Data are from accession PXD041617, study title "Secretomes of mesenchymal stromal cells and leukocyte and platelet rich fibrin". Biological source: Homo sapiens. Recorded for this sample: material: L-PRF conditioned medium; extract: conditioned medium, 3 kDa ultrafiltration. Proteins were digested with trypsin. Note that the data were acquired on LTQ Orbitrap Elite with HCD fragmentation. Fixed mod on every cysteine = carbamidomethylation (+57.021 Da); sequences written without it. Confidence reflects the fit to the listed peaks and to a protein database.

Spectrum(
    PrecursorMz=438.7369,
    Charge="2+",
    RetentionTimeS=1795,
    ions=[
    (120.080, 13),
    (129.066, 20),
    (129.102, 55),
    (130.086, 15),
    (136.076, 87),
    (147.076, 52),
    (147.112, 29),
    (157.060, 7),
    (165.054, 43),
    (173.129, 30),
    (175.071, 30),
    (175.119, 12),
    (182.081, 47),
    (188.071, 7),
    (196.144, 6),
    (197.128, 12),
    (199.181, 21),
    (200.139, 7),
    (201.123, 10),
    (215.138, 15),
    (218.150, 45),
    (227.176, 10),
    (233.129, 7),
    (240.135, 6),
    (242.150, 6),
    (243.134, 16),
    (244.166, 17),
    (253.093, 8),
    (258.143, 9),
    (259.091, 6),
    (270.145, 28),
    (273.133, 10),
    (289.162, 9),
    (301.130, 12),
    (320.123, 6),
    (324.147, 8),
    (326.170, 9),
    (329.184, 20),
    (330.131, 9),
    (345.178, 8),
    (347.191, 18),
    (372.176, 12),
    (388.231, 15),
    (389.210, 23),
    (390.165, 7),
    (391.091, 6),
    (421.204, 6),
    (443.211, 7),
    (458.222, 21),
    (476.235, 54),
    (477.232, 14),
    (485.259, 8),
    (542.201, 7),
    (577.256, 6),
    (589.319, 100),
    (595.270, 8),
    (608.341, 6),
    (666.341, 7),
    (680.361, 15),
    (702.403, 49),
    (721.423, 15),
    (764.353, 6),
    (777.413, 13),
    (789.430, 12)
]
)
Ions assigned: y1 +K at 147.112, y2 +A at 218.150, y3 +E at 347.191, y4 +E at 476.235, y5 +I at 589.319, y6 +L at 702.403, y7 +S at 789.430, b2 +SS at 175.071, y1-H2O at 129.102, y1-NH3 at 130.086, y2-H2O at 200.139, y2-NH3 at 201.123, y3-H2O at 329.184, y4-H2O at 458.222, b2-H2O at 157.060, b3-H2O at 270.145, a2 at 147.076, internal-LI-CO at 199.181, internal-IE-CO at 215.138, internal-LI at 227.176, internal-IE at 243.134, internal-EE at 259.091, internal-EEA at 330.131, internal-IEE at 372.176, internal-IEEA at 443.211, internal-LIEE at 485.259
Rank 1: SSLIEEAK
Posterior probability: 99%
Not ruled out: none
Formula: C37H65N9O15
Monoisotopic mass: 875.4600 Da
Error: -0.9 ppm
Cleavages seen: 7 of 7
Observed mass: 875.459 Da
Termini: one end was not made by the enzyme